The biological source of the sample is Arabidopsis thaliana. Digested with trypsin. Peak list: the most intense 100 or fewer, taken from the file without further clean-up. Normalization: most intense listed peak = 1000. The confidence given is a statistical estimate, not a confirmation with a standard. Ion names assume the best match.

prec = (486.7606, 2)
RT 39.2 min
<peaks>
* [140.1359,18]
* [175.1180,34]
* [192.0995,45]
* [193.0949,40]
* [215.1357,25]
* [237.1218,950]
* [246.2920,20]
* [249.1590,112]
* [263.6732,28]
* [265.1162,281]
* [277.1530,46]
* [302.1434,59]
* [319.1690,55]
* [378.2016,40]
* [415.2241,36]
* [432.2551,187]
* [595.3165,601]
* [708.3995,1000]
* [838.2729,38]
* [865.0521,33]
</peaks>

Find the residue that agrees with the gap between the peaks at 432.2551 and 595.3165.
Observed difference: 163.0614. Matching residue: tyrosine (Y). Residue mass: 163.0633.

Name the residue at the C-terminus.
Arginine, R.

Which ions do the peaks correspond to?
- y_1, 175.12
- y_3, 319.17
- y_4, 432.26
- y_5, 595.32
- y_6, 708.40
- b_2, 265.12
- b_3, 378.20
- y_3-NH3, 302.14
- y_4-NH3, 415.22
- a_2, 237.12
- int YL-CO, 249.16
- int YL, 277.15

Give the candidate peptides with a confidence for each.
TYLYLSGR (99%)